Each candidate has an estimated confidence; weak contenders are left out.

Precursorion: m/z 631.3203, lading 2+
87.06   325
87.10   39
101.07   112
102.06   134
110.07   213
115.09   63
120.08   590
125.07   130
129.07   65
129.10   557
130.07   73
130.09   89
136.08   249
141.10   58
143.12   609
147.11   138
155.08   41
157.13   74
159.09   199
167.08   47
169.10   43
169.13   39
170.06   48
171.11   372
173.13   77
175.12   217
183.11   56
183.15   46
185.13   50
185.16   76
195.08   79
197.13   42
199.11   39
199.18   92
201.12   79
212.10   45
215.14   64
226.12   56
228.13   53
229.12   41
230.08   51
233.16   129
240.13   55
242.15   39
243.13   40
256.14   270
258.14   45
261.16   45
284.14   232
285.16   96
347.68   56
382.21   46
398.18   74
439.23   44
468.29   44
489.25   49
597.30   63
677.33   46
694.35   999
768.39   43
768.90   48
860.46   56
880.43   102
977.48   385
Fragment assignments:
694.35,y6
143.12,a2
977.48,y8
171.11,b2
87.06,imm N
256.14,PW-CO internal
136.08,imm Y
284.14,PW internal
175.12,y1
159.09,imm W
880.43,y7
285.16,b3
398.18,NPW internal
597.30,y5
347.68,y6^2
228.13,LN internal
489.25,y8^2
677.33,y6-NH3
382.21,b4
212.10,NP internal
439.23,y3
Leading candidate: GLNPWPSAYTR [confident, 99%]
Precursor mass error: +0.7 ppm
Explained intensity: 53%
Bond coverage: 7 of 10
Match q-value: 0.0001
Protein match: Methionyl-tRNA formyltransferase (fmt, C7GGL0)
Precursor neutral mass: 1260.626 Da
Stretches of unproven order: G1-L2, S7-A8, Y9-T10

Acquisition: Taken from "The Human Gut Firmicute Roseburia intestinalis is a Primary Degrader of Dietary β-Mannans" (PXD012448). The sample comes from Roseburia intestinalis L1-82. Conditions of this sample: strain: L1-82; genome: PRJNA30005; medium: YCFA with 0.5% glucose; time: mid-exponential phase. The enzyme used for digestion was trypsin. Instrument: Q Exactive; fragmentation: HCD.